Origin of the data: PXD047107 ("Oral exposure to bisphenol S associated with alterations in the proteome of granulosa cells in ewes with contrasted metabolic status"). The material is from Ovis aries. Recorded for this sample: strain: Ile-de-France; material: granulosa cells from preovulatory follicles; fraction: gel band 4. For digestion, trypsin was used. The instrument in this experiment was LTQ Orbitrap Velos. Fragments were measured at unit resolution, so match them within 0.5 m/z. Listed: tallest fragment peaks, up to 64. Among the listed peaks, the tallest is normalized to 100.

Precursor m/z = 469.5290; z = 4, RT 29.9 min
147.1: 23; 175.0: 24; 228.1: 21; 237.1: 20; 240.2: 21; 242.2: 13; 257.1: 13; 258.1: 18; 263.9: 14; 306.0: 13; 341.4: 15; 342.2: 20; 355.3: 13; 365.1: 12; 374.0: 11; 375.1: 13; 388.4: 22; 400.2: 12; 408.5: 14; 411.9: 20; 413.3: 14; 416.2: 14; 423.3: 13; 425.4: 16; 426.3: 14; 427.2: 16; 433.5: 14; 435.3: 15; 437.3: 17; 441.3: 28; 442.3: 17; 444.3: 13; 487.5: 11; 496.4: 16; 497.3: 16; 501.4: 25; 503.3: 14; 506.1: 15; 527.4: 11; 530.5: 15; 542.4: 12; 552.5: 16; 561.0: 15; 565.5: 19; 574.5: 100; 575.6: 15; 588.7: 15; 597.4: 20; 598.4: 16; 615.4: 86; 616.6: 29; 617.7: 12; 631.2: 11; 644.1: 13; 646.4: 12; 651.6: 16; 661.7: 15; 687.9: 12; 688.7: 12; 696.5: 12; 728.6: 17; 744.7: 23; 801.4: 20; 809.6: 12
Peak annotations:
147.1	y1
388.4	y3
501.4	y4
615.4	y5
728.6	y6
342.2	b2
441.3	b3
574.5	b9++
631.2	b10++
687.9	b11++
744.7	b12++
258.1	y2-NH3
423.3	b3-H2O
413.3	a3
616.6	y5 13C
Leading candidate: [Carbamidomethyl]-RKVIEQAQHINLLQK
Certainty: toss-up
Other possibilities: RK[Carbamidomethyl]VIEQAQHINLLQK (long shot)